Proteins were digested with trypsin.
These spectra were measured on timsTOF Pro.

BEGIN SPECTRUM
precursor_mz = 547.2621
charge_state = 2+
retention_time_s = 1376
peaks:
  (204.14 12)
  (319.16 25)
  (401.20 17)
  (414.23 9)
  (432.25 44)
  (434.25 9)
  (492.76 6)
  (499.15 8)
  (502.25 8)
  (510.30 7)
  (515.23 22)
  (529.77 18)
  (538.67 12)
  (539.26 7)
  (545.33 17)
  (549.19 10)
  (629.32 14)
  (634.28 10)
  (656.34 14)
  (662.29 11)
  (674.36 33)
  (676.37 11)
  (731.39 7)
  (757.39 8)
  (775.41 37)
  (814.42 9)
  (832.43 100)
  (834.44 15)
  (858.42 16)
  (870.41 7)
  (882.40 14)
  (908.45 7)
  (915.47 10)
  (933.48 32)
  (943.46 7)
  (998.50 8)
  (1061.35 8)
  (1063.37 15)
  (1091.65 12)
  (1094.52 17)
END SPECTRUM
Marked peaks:
mz,ion
832.43,y(8)
432.25,y(4)
775.41,y(7)
674.36,y(6)
933.48,y(9)
319.16,y(3)
545.33,y(5)
401.20,internal GTEI
656.34,y(6)-H2O
204.14,y(2)
662.29,b(6)
549.19,b(5)
634.28,a(6)
915.47,y(9)-H2O
814.42,y(8)-H2O
414.23,y(4)-H2O
Best match: C(cam)TGTEIIDGK (prob. 0.99)
Monoisotopic mass: 1092.5121 Da | Precursor mass error: -2.3 ppm | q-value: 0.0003 | Neutral mass: 1092.510 Da | Stretches of unproven order: G9-K10